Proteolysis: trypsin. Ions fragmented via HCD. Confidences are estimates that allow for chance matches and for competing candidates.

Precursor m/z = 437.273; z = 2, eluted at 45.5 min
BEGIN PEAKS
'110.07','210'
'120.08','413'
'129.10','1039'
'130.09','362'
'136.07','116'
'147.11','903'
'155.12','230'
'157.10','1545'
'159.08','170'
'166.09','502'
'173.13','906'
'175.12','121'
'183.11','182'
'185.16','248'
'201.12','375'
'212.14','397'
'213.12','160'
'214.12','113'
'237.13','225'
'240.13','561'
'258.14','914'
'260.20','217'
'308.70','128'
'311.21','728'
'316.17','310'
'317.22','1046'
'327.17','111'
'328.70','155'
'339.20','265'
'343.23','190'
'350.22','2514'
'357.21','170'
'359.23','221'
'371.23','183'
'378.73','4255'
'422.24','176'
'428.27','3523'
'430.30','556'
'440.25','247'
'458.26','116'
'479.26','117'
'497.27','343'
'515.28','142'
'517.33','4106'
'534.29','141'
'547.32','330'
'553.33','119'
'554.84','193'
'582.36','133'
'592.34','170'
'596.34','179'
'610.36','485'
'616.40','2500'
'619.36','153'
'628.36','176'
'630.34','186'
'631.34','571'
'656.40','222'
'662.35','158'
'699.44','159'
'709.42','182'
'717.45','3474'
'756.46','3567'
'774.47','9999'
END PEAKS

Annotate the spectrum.
129.10 (a2); 130.09 (y1-NH3); 147.11 (y1); 157.10 (b2); 159.08 (int. GT); 173.13 (int. TV-CO); 183.11 (int. TV-H2O); 201.12 (int. TV); 240.13 (b3-H2O); 258.14 (b3); 260.20 (y2); 308.70 (y6²⁺); 317.22 (y3); 339.20 (b4-H2O); 350.22 (y7-H2O²⁺); 357.21 (b4); 359.23 (y7²⁺); 371.23 (int. SLGI); 378.73 (y8-H2O²⁺); 428.27 (precursor-H2O²⁺); 430.30 (y4); 517.33 (y5); 596.34 (b7-H2O); 616.40 (y6); 699.44 (y7-H2O); 709.42 (b8-H2O); 717.45 (y7); 756.46 (y8-H2O); 774.47 (y8)

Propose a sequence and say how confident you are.
VGTVSLGIK
Match probability: 0.99

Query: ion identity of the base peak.
The signal at m/z 774.47 corresponds to y8, namely the last 8 residues (GTVSLGIK), charge 1+.

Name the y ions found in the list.
y1, y2, y3, y4, y5, y6, y7 and y8.

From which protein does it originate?
Sec7 guanine nucleotide exchange factor (AAT19DRAFT_10321, A0A2T0A0G0, Rhodotorula toruloides), residues 2079 to 2087; the same sequence is also encoded elsewhere (other genes: 2).

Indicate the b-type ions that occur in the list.
b2, b3 and b4.